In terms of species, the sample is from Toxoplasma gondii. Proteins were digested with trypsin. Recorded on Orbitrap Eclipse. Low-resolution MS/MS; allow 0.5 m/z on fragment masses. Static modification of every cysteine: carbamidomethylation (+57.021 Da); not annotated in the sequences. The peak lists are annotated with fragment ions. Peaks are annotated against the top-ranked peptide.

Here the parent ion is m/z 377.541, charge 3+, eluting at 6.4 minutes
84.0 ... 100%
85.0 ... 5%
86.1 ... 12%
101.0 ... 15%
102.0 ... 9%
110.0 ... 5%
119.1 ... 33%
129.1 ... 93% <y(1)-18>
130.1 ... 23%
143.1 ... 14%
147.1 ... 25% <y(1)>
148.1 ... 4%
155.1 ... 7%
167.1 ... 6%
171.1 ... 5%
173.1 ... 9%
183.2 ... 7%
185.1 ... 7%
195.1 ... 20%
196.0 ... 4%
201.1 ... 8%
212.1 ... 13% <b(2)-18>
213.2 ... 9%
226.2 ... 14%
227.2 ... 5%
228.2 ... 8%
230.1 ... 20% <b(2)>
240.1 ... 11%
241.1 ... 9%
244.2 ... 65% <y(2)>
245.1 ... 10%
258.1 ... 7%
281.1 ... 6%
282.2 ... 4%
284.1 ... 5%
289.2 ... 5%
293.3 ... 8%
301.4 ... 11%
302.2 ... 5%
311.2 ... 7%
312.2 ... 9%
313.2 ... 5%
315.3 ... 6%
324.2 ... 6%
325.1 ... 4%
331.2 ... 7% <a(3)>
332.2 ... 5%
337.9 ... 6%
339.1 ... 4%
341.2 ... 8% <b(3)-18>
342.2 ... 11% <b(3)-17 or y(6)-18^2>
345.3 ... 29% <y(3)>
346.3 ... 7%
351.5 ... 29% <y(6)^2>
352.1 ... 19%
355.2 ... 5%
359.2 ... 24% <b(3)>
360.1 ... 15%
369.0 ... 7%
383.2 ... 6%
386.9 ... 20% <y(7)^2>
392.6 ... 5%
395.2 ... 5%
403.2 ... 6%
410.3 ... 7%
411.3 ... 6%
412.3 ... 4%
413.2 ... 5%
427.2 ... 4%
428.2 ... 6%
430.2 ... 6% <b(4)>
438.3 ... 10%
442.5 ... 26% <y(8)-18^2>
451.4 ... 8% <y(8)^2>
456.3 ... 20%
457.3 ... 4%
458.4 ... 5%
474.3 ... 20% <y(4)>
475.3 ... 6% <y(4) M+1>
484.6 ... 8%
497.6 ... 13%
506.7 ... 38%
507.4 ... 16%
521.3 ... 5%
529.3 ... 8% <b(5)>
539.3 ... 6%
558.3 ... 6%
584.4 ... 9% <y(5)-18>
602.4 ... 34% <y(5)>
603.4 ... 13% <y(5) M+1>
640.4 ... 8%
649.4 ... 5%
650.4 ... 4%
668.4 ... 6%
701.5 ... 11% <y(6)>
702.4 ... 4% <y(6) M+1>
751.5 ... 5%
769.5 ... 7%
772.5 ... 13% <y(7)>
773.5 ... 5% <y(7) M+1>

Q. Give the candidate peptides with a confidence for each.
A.
  TQEAVKETPK [firm]